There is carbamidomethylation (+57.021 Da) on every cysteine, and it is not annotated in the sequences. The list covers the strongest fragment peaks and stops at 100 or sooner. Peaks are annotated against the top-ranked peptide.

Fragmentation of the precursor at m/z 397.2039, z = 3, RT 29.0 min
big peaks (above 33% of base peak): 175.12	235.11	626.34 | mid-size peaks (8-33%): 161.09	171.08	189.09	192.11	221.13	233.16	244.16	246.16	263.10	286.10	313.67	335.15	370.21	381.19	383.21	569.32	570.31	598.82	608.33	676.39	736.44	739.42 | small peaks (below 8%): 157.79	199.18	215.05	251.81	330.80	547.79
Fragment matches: y1+ (175.12), y2+ (246.16), y3+ (383.21), y3++ (192.11), y5+ (569.32), y6+ (626.34), y6++ (313.67), y7+ (739.42), y7++ (370.21), b2+ (189.09), y6-H2O+ (608.33), b2-H2O+ (171.08), b3-H2O+ (286.10), a2+ (161.09), int DF-CO (235.11), int DF (263.10)
Proposed sequence: STDFLGSVHAR [secure]
Modifications: none
Precursor mass error: +1.0 ppm
Share of listed intensity explained: 73%
Bonds covered: 7 of 10
Precursor neutral mass: 1188.590 Da
Stretches of unproven order: S1-T2, D3-F4, S7-V8

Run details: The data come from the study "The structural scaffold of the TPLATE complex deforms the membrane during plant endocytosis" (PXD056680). Sample origin: Arabidopsis thaliana. The proteins underwent trypsin digestion.